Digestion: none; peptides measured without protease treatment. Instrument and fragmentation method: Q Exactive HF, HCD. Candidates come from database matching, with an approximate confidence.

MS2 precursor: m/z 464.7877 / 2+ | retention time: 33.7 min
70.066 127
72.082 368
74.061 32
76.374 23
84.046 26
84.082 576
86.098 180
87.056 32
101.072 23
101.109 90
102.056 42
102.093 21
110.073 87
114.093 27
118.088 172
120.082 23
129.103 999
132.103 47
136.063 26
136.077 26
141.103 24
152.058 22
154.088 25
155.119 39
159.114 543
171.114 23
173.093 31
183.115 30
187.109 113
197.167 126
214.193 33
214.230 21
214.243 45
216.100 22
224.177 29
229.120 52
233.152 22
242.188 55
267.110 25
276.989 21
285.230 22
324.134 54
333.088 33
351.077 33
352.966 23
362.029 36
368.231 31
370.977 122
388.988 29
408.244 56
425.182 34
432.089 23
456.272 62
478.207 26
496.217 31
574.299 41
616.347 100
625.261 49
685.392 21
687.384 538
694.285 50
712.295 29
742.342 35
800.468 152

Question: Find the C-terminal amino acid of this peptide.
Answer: Leucine or isoleucine, symbol L/I.

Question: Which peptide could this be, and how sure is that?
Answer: KIAGSSPRL
Chance of being right: 0.99

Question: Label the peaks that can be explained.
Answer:
| m/z | ion |
|---|---|
| 70.066 | imm(P) |
| 84.082 | imm(K-NH3) |
| 86.098 | imm(L/I) |
| 101.109 | a1+ |
| 114.093 | y1-H2O+ |
| 132.103 | y1+ |
| 214.193 | a2+ |
| 216.100 | int. AGS |
| 224.177 | b2-H2O+ |
| 242.188 | b2+ |
| 285.230 | a3+ |
| 368.231 | y3-NH3+ |
| 456.272 | parent-NH3++ |
| 616.347 | y6+ |
| 687.384 | y7+ |
| 800.468 | y8+ |

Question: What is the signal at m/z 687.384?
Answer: The signal at m/z 687.384 is annotated y7+: the last 7 residues (AGSSPRL), charge 1+.

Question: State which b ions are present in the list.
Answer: b2.

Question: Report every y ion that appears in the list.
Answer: y1, y6, y7 and y8.